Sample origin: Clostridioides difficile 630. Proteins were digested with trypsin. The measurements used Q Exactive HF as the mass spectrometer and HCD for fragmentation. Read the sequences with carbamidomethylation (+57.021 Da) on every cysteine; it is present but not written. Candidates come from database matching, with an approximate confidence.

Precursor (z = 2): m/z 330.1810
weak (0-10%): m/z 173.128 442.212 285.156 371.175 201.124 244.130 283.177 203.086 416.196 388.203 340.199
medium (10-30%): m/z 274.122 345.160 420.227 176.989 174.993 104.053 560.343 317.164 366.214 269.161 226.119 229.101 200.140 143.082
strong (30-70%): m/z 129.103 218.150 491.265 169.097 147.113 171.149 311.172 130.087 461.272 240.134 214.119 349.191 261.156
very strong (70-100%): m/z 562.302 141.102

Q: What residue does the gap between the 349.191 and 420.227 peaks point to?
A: The spacing comes out at 71.036. That corresponds to alanine (A), residue mass 71.037.

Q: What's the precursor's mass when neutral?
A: 658.347 Da [(m/z − 1.00728) × 2].

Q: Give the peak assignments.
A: {"immonium M": 104.05, "y1-H2O": 129.10, "y1-NH3": 130.09, "a2": 141.10, "int AA": 143.08, "y1": 147.11, "b2": 169.10, "y2-H2O": 200.14, "y2-NH3": 201.12, "int AM": 203.09, "int AAA": 214.12, "y2": 218.15, "b3": 240.13, "int AAM": 274.12, "a4": 283.18, "b4": 311.17, "int AAAM": 345.16, "y3": 349.19, "y4": 420.23, "b5": 442.21, "y5": 491.27, "y6": 562.30}

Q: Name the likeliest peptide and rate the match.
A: PAAAMAK
Chance of being right: 0.99

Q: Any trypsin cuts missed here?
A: Missed sites: 0.

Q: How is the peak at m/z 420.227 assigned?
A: m/z 420.227 is due to y4, that is, the last 4 residues (AMAK), charge 1+.

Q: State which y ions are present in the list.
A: y1, y2, y3, y4, y5 and y6.